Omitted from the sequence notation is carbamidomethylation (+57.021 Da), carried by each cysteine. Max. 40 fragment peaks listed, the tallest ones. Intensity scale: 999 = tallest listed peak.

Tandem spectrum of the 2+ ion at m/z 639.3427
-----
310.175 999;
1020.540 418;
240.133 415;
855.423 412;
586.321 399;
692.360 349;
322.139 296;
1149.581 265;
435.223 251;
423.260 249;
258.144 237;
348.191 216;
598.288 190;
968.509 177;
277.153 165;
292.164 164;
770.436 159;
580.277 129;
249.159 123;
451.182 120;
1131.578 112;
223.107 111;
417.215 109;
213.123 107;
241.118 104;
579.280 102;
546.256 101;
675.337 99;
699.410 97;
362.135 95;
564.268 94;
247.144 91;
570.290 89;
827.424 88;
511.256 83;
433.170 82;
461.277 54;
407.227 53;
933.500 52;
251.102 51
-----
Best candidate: KESYAIYIYK
Match confidence: 0.99
Mods: none | Error: +0.4 ppm | Explained intensity: 85% | Cleavages seen: 9 of 9 | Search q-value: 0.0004 | Observed mass: 1276.671 Da | Order not fixed by the main ion series: none
Explained peaks: [(223.107, "internal-SY-CO"), (240.133, "b_2-H2O"), (241.118, "b_2-NH3"), (249.159, "internal-IY-CO"), (251.102, "internal-SY"), (258.144, "b_2"), (277.153, "internal-IY"), (292.164, "y_2-H2O"), (310.175, "y_2"), (322.139, "internal-SYA"), (348.191, "internal-YAI"), (423.260, "y_3"), (435.223, "internal-SYAI"), (451.182, "internal-ESYA"), (461.277, "internal-AIYI"), (511.256, "internal-YAIY"), (579.280, "b_5"), (586.321, "y_4"), (675.337, "b_6-NH3"), (692.360, "b_6"), (699.410, "y_5"), (770.436, "y_6"), (827.424, "a_7"), (855.423, "b_7"), (933.500, "y_7"), (968.509, "b_8"), (1020.540, "y_8"), (1131.578, "b_9"), (1149.581, "y_9")]

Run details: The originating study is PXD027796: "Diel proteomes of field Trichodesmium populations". Hand-picked colonies rinsed in filtered seawater, collected on 0.2 µm filters and flash frozen; SDS protein extraction, tube-gel trypsin digestion; 4 h C18 nanoLC gradient on a Q Exactive HF, MS1 m/z 380-1280, data-dependent acquisition. Sample details: organism: Trichodesmium; material: colonies of mixed morphology; setting: open ocean surface, subtropical Atlantic; extract: SDS protein extract, tryptic digest. The protein sample was treated with trypsin for digestion. The instrument in this experiment was Q Exactive HF.